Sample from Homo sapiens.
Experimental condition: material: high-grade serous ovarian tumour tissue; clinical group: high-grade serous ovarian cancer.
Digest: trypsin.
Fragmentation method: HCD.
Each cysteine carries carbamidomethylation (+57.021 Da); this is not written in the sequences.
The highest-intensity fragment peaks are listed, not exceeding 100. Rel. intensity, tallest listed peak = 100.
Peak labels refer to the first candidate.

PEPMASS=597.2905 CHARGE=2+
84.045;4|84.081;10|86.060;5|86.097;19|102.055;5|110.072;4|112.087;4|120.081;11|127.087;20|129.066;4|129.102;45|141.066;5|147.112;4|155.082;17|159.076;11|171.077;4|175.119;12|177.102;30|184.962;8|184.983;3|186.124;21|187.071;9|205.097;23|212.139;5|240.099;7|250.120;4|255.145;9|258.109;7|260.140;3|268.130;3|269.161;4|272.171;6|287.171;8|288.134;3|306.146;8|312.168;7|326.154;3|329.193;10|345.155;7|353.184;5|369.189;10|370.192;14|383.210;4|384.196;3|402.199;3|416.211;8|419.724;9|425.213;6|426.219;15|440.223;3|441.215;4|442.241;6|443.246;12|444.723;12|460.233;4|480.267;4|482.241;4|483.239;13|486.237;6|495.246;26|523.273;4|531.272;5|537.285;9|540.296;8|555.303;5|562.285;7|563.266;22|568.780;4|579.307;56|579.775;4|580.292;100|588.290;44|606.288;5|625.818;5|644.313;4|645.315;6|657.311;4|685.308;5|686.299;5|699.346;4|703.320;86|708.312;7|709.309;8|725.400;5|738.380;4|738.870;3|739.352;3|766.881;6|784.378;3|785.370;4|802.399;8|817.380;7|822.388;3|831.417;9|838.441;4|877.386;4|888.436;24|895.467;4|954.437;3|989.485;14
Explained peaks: 84.081 -> Imm-K-NH3; 112.087 -> Imm-R-NH3; 120.081 -> Imm-F; 175.119 -> y1; 177.102 -> a2; 205.097 -> b2; 255.145 -> y2-NH3; 269.161 -> TGK-H2O internal; 272.171 -> y2; 287.171 -> TGK internal; 288.134 -> b3-H2O; 306.146 -> b3; 312.168 -> y3-NH3; 329.193 -> y3; 345.155 -> b4-H2O; 402.199 -> TGKD internal; 416.211 -> y8 2+; 444.723 -> y9 2+; 460.233 -> y4; 486.237 -> y10-H2O 2+; 495.246 -> y10 2+; 531.272 -> y5; 568.780 -> y11 2+; 588.290 -> y6; 606.288 -> b6; 685.308 -> y7-H2O; 686.299 -> y7-NH3; 703.320 -> y7; 831.417 -> y8; 888.436 -> y9; 989.485 -> y10
Candidates, best first:
1. GFTGKDGAMGPR 99%
Mods: none
Molecular formula: C50H80N16O16S
Cleavages seen: 11 of 11
Protein: Collagen alpha-1(XII) chain (COL12A1, Q99715)
Species: Homo sapiens